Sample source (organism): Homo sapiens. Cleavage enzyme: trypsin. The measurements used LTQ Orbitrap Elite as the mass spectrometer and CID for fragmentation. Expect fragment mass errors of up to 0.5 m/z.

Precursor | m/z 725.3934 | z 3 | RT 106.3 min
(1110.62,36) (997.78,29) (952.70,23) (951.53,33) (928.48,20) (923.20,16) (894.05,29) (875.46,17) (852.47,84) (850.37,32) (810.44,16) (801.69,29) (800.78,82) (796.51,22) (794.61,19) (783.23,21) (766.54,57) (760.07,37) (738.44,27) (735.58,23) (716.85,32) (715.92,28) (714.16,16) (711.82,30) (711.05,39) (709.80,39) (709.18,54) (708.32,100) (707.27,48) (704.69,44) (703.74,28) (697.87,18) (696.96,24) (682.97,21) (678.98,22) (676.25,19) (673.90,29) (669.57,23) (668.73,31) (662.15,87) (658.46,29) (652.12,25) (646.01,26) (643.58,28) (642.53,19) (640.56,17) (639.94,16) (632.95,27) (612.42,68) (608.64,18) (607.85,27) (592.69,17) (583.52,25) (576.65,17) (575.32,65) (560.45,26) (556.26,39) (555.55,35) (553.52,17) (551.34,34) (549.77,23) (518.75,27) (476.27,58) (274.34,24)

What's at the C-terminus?
Residue: arginine (R).

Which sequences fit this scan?
ISLLSEPQELLVNYVSDVR, confident, 99%

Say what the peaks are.
- y(2), 274.34
- y(4), 476.27
- b(10)++, 556.26
- y(5), 575.32
- b(11)++, 612.42
- b(12)++, 662.15
- y(6), 738.44
- y(13)++, 766.54
- b(14)++, 800.78
- b(15)++, 850.37
- y(7), 852.47
- y(8), 951.53
- y(8) 13C, 952.70
- b(10), 1110.62

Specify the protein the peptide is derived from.
Cell surface glycoprotein MUC18 (MCAM, P43121), residues 329 to 347.

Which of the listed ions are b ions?
b10, b11, b12, b14 and b15.

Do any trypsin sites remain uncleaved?
Missed cleavages: none.